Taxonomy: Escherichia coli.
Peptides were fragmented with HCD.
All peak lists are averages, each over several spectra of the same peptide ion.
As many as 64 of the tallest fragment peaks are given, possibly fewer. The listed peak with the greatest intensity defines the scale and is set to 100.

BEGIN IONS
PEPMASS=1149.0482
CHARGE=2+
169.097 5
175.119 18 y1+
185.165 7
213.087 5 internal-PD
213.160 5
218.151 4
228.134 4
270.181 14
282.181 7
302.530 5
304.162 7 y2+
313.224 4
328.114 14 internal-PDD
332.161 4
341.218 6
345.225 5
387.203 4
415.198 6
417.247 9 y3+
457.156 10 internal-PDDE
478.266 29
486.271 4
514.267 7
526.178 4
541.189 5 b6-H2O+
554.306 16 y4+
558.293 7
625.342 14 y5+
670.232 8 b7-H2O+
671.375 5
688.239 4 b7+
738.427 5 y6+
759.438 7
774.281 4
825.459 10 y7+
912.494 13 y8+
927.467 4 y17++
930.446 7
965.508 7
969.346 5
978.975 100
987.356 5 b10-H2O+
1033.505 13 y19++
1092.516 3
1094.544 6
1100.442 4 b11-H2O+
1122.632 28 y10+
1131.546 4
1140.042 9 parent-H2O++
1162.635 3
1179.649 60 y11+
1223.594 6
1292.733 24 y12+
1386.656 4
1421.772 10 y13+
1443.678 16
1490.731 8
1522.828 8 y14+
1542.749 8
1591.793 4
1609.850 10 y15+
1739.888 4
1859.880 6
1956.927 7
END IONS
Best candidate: SGSPDDESTELGPLSSLAHLER
Match probability: 99%
Explained intensity: 48%; Bonds covered: 16 of 21